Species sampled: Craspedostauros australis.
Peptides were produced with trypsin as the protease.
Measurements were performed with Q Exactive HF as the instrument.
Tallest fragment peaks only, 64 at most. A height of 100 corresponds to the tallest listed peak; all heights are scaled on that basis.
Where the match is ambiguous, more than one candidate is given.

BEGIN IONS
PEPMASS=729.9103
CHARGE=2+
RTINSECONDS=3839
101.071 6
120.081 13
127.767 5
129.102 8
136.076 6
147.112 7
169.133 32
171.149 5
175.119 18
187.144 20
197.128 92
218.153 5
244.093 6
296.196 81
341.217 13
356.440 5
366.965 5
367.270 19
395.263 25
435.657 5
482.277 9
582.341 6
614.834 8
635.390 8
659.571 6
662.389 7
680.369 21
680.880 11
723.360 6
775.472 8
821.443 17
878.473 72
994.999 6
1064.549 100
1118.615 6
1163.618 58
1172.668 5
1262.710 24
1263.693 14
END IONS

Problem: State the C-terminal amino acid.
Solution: Arginine, i.e. R.

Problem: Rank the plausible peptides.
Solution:
- VPVVWGGEFSLLR | near certain

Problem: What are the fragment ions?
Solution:
* 1064.549 = y9
* 197.128 = b2
* 296.196 = b3
* 878.473 = y8
* 1163.618 = y10
* 169.133 = a2
* 395.263 = b4
* 1262.710 = y11
* 680.369 = y12^2
* 367.270 = a4
* 175.119 = y1
* 821.443 = y7
* 120.081 = imm F
* 482.277 = internal-PVVW
* 635.390 = y5
* 244.093 = internal-GGE